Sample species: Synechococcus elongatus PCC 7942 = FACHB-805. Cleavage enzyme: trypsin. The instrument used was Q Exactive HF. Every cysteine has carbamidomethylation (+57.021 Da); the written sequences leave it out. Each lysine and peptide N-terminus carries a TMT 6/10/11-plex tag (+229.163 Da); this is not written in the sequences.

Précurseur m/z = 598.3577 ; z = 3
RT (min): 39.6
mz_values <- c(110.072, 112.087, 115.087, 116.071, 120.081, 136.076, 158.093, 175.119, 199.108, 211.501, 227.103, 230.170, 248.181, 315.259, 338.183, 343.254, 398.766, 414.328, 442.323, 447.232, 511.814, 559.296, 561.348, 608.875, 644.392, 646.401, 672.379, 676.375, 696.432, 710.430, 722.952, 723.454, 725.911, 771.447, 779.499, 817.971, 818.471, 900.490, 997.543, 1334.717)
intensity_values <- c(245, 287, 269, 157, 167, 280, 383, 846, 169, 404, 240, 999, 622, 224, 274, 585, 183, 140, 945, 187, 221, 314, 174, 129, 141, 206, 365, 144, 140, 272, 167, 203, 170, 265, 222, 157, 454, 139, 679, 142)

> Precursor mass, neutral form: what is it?
By the relation M = (m/z − 1.00728) × 3, M is 1792.051 Da.

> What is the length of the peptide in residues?
Residue count: 14.

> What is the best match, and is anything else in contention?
{"LVPTRPEVLGQQAR": "confident, 99%"}

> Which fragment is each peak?
ion	m/z
imm(R-NH3)	112.087
y1-NH3	158.093
y1	175.119
int PT	199.108
int PE	227.103
whole tag	230.170
a1	315.259
b1	343.254
b5++	398.766
a2	414.328
b2	442.323
b7++	511.814
y5	559.296
b8++	561.348
b10++	646.401
y6	672.379
y12++	676.375
b11++	710.430
y13++	725.911
y7	771.447
b5-NH3	779.499
y8	900.490
y9	997.543
y12-NH3	1334.717

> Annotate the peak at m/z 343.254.
What appears at m/z 343.254 is b1, namely the first residue (L), charge 1+.

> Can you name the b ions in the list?
b1, b2, b5, b7, b8, b10 and b11.